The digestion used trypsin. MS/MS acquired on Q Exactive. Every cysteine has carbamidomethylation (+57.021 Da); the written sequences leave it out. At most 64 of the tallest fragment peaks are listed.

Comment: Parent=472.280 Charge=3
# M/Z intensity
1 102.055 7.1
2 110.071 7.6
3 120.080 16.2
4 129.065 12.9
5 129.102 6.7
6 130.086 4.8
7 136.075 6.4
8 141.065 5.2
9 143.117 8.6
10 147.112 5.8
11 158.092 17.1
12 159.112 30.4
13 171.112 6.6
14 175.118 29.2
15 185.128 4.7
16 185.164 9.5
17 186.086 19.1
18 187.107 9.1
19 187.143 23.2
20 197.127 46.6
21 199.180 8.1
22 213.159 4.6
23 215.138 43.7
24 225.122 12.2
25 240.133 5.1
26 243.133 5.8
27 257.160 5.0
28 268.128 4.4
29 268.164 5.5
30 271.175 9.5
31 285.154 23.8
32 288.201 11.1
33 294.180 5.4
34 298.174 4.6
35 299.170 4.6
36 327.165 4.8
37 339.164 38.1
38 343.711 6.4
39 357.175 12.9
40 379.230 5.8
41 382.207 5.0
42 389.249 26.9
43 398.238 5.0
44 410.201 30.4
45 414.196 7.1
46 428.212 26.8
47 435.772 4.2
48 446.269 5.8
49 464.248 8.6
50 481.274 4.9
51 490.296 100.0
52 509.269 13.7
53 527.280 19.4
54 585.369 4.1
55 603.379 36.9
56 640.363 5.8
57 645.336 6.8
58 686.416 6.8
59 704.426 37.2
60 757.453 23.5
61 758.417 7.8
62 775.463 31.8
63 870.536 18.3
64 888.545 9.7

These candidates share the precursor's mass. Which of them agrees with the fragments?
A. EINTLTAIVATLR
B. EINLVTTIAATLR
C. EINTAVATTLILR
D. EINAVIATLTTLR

The peptide is EINAVIATLTTLR (D). For the b and y ions, the match counts are 5 for A, 5 for B, 4 for C and 13 for D.

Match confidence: 0.99
Interpreted peaks:
* 102.055 = a1
* 143.117 = AV-CO internal
* 158.092 = y1-NH3
* 171.112 = AV internal
* 175.118 = y1
* 185.128 = IA internal
* 185.164 = VI-CO internal
* 186.086 = NA internal
* 213.159 = VI internal
* 215.138 = a2
* 225.122 = b2-H2O
* 243.133 = b2
* 271.175 = y2-NH3
* 285.154 = NAV internal
* 288.201 = y2
* 299.170 = INA internal
* 339.164 = b3-H2O
* 343.711 = y6-H2O^2
* 357.175 = b3
* 379.230 = y7-H2O^2
* 389.249 = y3
* 398.238 = INAV internal
* 410.201 = b4-H2O
* 428.212 = b4
* 435.772 = y8-H2O^2
* 490.296 = y4
* 509.269 = b5-H2O
* 527.280 = b5
* 585.369 = y5-H2O
* 603.379 = y5
* 640.363 = b6
* 686.416 = y6-H2O
* 704.426 = y6
* 757.453 = y7-H2O
* 775.463 = y7
* 870.536 = y8-H2O
* 888.545 = y8